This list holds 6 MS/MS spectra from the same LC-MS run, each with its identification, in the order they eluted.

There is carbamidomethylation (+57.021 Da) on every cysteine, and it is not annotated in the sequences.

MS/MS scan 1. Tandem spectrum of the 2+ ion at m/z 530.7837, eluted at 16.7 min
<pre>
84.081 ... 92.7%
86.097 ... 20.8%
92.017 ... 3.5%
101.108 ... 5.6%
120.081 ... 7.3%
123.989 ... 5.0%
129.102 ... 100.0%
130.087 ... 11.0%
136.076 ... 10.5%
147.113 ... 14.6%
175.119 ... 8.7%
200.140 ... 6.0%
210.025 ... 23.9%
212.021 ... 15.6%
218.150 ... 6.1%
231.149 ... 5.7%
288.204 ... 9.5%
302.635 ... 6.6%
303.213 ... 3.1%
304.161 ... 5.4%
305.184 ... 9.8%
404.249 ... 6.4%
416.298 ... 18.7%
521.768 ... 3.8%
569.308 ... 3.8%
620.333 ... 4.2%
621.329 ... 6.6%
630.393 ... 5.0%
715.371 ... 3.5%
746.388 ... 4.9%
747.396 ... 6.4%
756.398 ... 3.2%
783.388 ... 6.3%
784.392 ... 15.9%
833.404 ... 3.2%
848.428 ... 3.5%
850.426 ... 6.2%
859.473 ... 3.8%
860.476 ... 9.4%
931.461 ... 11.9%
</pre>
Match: KFYSEVSAK via the M+2 peak - 95%
Mods: none; Formula: C49H75N11O15; Cleavages seen: 6 of 8; Protein: Proliferation associated protein 2G4 (EmuJ_000781200, A0A068YAE1); Residues: 265-273; Species: Echinococcus multilocularis
Peak labels: 129.10: y1-H2O, 84.08: imm(K-NH3), 784.39: y7 isotope, 147.11: y1, 130.09: y1-NH3, 136.08: imm(Y), 305.18: y3, 120.08: imm(F), 404.25: y4, 783.39: y7, 218.15: y2, 200.14: y2-H2O, 101.11: a1, 620.33: y6

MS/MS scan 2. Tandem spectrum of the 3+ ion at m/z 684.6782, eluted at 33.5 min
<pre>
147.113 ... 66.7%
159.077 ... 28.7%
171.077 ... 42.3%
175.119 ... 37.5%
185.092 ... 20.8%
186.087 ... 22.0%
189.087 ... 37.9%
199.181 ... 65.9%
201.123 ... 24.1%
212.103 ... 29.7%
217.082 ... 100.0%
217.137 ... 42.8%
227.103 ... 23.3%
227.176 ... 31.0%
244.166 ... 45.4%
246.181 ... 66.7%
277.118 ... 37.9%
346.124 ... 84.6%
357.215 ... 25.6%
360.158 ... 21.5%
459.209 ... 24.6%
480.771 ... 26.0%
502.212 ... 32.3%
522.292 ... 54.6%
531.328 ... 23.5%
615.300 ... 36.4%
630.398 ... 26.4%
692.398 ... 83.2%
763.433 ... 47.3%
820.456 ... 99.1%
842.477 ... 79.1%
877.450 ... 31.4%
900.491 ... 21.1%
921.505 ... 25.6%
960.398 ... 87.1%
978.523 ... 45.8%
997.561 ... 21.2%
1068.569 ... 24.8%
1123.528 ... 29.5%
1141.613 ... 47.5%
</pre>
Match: TDEIKEEDIGTGAGLFEVK via the M+1 peak - 99%
Mods: none; Formula: C89H143N21O34; Cleavages seen: 11 of 18; Protein: T-complex protein 1 subunit gamma (EmuJ_000872100, A0A068YCU0); Residues: 335-353; Species: Echinococcus multilocularis
Peak labels: 217.08: b2, 820.46: y8, 346.12: b3, 692.40: y6, 246.18: y2, 147.11: y1, 522.29: y4, 763.43: y7, 978.52: y10, 277.12: int. FE, 189.09: a2, 502.21: int. KEED, 159.08: int. GT, 921.51: y9, 357.22: y3-H2O, 459.21: b4, 186.09: int. GAG

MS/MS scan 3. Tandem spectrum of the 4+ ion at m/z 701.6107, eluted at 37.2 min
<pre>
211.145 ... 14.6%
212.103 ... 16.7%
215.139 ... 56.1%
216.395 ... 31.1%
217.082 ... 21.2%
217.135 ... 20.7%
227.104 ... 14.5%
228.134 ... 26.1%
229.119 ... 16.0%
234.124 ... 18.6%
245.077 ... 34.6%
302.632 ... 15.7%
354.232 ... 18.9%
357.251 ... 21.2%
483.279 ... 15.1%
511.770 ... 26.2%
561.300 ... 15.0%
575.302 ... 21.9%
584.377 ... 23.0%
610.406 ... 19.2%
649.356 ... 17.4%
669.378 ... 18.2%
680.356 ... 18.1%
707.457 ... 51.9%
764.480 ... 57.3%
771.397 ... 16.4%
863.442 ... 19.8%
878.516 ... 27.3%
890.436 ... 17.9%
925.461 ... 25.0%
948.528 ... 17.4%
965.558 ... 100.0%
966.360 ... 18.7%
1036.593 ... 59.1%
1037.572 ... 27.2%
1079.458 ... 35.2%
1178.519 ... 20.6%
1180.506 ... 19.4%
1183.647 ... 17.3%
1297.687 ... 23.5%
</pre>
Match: TLDEYEGDKEIVLNFASNGPPRPLK via the M+1 peak - 85%
Mods: none; Formula: C125H196N32O41; Cleavages seen: 11 of 24; Protein: N acetylgalactosamine kinase (A0A068YA71); Residues: 87-111; Species: Echinococcus multilocularis
Peak labels: 965.56: y9, 1036.59: y10, 764.48: y7, 215.14: b2, 707.46: y6, 245.08: int. DE, 878.52: y8, 228.13: int. LN, 357.25: y3, 217.08: int. DE-CO, 863.44: y23³⁺, 1180.51: b10, 610.41: y5, 354.23: y6²⁺, 649.36: y12²⁺, 948.53: y9-NH3, 1183.65: y11, 229.12: int. LD, 483.28: y9²⁺, 211.15: int. PL

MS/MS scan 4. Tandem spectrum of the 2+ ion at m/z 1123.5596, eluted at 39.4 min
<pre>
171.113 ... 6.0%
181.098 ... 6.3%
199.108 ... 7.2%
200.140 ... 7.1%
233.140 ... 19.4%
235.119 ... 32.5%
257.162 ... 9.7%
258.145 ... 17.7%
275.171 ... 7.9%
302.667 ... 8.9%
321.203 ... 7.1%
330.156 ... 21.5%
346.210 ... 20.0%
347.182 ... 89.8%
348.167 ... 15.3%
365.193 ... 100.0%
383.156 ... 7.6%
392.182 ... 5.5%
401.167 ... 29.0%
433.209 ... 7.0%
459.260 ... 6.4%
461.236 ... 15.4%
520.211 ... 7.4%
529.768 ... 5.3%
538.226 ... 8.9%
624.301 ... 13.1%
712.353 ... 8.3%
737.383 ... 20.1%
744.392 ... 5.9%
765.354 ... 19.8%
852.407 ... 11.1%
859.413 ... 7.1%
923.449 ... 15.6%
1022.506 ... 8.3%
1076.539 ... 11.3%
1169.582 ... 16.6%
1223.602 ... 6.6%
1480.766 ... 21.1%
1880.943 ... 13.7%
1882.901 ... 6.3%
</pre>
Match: NLHPTSDPTIFVADLYDAQK via the M+1 peak - 99%
Mods: none; Formula: C101H153N25O33; Cleavages seen: 11 of 19
Peak labels: 365.19: b3, 347.18: b3-H2O, 235.12: int. HP, 401.17: int. PTSD, 1480.77: y13, 737.38: y6, 346.21: y3, 765.35: b7, 258.15: y2-NH3, 1169.58: y10, 923.45: y8, 461.24: y4, 348.17: b3-NH3, 1880.94: y17, 624.30: y5, 1076.54: b10, 852.41: y7, 257.16: y2-H2O, 1022.51: y9, 275.17: y2, 199.11: int. PT, 200.14: a2, 433.21: int. FVAD, 1223.60: b11, 459.26: int. PTIF, 181.10: int. PT-H2O, 1882.90: b17-NH3, 171.11: int. VA, 392.18: int. DLY, 529.77: b10-H2O²⁺

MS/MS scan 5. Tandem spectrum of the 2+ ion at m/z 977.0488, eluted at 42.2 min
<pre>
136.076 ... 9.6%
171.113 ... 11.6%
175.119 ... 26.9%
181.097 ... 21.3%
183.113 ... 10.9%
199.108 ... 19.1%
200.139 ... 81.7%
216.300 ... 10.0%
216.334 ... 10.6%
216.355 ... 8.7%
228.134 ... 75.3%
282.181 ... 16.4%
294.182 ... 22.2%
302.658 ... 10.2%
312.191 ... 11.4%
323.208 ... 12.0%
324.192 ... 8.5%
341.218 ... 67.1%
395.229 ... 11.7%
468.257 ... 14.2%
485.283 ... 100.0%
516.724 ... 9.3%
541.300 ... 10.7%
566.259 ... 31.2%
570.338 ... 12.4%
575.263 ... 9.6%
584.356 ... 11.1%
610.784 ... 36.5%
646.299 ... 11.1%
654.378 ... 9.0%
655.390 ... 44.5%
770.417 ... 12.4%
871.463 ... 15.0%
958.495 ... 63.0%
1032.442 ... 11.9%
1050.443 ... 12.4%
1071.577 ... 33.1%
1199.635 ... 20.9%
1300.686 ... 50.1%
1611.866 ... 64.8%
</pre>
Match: NLLPTITQLSTDAVPNVR via the M+1 peak - 99%
Mods: none; Formula: C85H146N24O28; Cleavages seen: 12 of 17; Protein: Serine:threonine protein phosphatase 2A 65 kDa (A0A068Y1G7); Residues: 525-542; Species: Echinococcus multilocularis
Peak labels: 485.28: y4, 200.14: a2, 228.13: b2, 341.22: b3, 1611.87: y15, 958.50: y9, 1300.69: y12, 655.39: y6, 1071.58: y10, 175.12: y1, 294.18: int. LPT-H2O, 181.10: int. PT-H2O, 1199.64: y11, 199.11: int. PT, 871.46: y8, 468.26: y4-NH3, 770.42: y7, 323.21: b3-H2O, 171.11: int. AV, 312.19: int. LPT, 584.36: y5, 541.30: int. PTITQ, 654.38: int. PTITQL, 324.19: b3-NH3

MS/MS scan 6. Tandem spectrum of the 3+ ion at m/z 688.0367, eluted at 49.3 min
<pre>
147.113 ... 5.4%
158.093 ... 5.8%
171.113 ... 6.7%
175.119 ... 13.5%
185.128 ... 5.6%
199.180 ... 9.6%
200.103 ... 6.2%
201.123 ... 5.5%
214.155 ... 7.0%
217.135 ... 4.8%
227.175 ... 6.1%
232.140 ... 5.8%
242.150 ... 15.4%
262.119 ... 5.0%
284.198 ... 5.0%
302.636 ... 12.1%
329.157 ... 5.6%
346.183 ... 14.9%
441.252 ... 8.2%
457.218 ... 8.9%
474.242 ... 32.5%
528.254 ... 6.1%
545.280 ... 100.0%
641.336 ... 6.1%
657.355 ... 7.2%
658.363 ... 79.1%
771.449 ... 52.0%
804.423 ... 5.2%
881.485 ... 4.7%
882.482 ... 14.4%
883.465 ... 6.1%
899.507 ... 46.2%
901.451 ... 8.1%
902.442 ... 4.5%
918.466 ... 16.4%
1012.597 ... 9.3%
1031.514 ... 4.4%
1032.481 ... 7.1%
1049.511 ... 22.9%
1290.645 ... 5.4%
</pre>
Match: LGLSSQAFNMLQLLAQNGR via the M+1 peak - 99%
Mods: none; Formula: C89H149N27O27S; Cleavages seen: 14 of 18; Protein: Oligomycin sensitivity conferral protein (EmuJ_000919400, A0A068Y9R0); Residues: 92-110; Species: Echinococcus multilocularis
Peak labels: 545.28: y5, 658.36: y6, 771.45: y7, 899.51: y8, 474.24: y4, 1049.51: b10, 918.47: b9, 242.15: int. LQ, 346.18: y3, 882.48: y8-NH3, 175.12: y1, 199.18: int. LL-CO, 1012.60: y9, 457.22: y4-NH3, 901.45: b9-NH3, 657.36: b7, 1032.48: b10-NH3, 214.16: int. LQ-CO, 171.11: b2, 200.10: int. QA, 528.25: y5-NH3, 227.18: int. LL, 641.34: y6-NH3, 232.14: y2, 158.09: y1-NH3, 329.16: y3-NH3, 185.13: int. LA, 201.12: int. LS, 1290.65: b12, 804.42: b8, 262.12: int. FN, 284.20: b3

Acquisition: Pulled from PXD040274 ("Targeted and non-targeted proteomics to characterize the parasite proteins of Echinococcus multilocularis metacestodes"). This sample is of Echinococcus multilocularis origin. The sample: material: metacestode vesicle tissue; method: nanoLC C18, Q Exactive, data-dependent label-free. Enzyme used for proteolysis: trypsin. The method of fragmentation was HCD.